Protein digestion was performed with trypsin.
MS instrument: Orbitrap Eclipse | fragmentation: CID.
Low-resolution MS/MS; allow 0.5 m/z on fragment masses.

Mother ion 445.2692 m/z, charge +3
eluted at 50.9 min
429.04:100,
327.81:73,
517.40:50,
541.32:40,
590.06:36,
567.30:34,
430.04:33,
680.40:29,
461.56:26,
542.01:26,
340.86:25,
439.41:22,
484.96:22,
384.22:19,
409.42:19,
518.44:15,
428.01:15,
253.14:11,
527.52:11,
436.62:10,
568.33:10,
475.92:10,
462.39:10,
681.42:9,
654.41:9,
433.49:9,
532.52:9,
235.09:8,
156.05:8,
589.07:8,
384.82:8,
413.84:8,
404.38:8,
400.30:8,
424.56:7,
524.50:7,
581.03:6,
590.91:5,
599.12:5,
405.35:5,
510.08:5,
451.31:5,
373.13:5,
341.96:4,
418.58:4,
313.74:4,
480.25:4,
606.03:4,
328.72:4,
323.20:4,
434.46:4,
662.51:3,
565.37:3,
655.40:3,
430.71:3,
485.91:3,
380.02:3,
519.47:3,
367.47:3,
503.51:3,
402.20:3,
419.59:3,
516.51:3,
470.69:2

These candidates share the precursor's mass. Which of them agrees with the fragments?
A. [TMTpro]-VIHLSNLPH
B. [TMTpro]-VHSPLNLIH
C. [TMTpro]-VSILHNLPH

A fits best.

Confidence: 99%
Annotated peaks: b3++ at 327.81 | b2 at 517.40 | b7++ at 541.32 | b8++ at 590.06 | y5 at 567.30 | y6 at 680.40 | y6++ at 340.86 | prec-H2O+++ at 439.41 | b6++ at 484.96 | b4++ at 384.22 | y7++ at 409.42 | b2 isotope at 518.44 | b5++ at 428.01 | y2 at 253.14 | y5 isotope at 568.33 | b6-H2O++ at 475.92 | y6 isotope at 681.42 | b3 at 654.41 | b7-H2O++ at 532.52 | y2-H2O at 235.09 | y1 at 156.05 | b1 at 404.38 | y4 at 480.25 | b3 isotope at 655.40